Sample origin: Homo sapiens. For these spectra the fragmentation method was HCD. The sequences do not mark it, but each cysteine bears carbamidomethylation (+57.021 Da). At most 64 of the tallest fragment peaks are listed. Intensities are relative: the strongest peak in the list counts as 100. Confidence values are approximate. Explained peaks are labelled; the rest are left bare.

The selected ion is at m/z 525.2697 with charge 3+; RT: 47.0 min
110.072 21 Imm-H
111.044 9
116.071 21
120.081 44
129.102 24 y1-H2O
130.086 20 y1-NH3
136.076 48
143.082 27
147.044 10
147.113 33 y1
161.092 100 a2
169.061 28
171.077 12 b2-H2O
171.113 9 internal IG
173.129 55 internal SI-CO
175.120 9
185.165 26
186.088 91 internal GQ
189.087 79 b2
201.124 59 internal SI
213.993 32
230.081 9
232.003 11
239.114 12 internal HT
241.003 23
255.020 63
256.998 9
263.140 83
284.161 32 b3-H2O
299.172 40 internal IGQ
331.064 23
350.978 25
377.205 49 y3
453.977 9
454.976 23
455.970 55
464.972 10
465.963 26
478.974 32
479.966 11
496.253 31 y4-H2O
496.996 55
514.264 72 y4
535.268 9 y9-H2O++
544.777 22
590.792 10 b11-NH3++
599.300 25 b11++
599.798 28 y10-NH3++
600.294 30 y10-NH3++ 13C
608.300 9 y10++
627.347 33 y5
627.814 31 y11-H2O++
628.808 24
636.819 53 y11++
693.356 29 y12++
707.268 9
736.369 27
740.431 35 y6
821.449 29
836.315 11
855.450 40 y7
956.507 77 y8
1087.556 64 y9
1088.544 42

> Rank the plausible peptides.
TSIGQMTDLIHTEK, probability 0.99

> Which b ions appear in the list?
b2 and b11.